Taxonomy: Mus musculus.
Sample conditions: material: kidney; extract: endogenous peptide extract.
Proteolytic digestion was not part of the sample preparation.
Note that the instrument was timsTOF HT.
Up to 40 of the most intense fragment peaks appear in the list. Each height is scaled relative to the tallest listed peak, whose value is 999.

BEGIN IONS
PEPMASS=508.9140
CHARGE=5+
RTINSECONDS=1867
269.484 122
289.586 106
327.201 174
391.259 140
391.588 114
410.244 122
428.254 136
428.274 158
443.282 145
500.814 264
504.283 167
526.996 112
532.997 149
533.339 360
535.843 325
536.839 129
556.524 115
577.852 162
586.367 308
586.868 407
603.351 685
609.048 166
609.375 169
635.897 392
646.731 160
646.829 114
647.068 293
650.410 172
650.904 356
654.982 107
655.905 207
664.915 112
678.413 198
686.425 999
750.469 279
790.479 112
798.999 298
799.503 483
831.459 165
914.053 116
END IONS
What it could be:
* KVEFVLDLPKTVTGKIERAKLR (0.99)
Mass error: +4.8 ppm
Bond coverage: 11 of 21
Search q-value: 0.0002
Protein: Acyl-coenzyme A synthetase ACSM2, mitochondrial (Acsm2, Q8K0L3)
Neutral mass: 2539.534 Da
Order not shown by the fragments: K1-F4, G14-K15, I16-R22
Explained peaks: y12^2+ (686.425); b5 (603.351); y14^2+ isotope (799.503); y10^2+ isotope (586.868); y11^2+ (635.897); y9^2+ (535.843); y10^2+ (586.367); y14^2+ (798.999); y17^3+ isotope (647.068); y13^2+ (750.469); int(PKT) (327.201); b4 (504.283); y16^3+ (609.048); b7 (831.459); y10-NH3^2+ (577.852); y17^3+ (646.731); y14^3+ (532.997); y7^2+ (443.282); y14-NH3^2+ (790.479)